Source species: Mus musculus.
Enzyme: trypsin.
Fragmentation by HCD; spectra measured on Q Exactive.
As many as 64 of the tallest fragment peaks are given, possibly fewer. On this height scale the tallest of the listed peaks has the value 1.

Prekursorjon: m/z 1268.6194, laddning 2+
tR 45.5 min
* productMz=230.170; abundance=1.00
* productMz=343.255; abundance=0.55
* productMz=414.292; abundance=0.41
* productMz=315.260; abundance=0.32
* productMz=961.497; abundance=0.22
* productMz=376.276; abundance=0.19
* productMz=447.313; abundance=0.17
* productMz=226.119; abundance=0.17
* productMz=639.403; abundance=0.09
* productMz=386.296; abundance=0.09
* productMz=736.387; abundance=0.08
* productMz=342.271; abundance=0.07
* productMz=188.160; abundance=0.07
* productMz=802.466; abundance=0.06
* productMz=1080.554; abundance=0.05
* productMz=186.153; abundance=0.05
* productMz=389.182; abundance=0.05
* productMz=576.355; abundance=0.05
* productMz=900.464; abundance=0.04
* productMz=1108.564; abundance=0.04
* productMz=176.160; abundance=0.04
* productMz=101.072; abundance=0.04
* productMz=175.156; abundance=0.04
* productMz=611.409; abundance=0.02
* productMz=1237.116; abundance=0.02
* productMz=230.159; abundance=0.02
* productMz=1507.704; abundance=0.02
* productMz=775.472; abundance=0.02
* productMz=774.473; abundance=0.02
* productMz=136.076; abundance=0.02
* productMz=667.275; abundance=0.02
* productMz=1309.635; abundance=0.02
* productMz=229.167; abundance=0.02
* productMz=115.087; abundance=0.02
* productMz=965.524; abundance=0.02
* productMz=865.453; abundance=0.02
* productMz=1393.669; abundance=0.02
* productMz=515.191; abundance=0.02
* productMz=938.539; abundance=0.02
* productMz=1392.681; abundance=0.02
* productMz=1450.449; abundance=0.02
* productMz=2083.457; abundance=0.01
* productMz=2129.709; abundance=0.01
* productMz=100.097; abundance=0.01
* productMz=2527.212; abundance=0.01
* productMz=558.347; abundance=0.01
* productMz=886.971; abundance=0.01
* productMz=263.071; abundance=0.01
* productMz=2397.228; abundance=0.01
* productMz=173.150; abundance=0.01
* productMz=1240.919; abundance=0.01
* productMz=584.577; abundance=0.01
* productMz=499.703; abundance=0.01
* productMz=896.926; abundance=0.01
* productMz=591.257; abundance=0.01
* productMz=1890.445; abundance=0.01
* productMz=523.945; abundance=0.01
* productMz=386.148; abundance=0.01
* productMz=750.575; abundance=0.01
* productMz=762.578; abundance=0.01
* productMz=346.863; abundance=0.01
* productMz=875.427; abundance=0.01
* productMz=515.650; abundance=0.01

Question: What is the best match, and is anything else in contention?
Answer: (+229.16)-IAPQYYDM(+15.99)SNFPQC(+57.02)EAK(+229.16) (confidence 0.99)

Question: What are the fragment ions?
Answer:
  101.072 immonium Q
  136.076 immonium Y
  226.119 internal PQ
  230.170 tag ion
  263.071 internal DM(+15.99)
  315.260 a1
  343.255 b1
  376.276 y1
  386.148 internal PQC(+57.02)
  386.296 a2
  389.182 internal PQY
  414.292 b2
  447.313 y2
  515.191 internal PQC(+57.02)E
  558.347 y3-18
  576.355 y3
  611.409 a4
  639.403 b4
  667.275 internal PQYYD
  736.387 y4
  774.473 a5
  775.472 a5 iso1
  802.466 b5
  961.497 y6
  965.524 b6
  1080.554 b7
  1108.564 y7
  1309.635 y9
  1392.681 y10-64
  1507.704 y11-64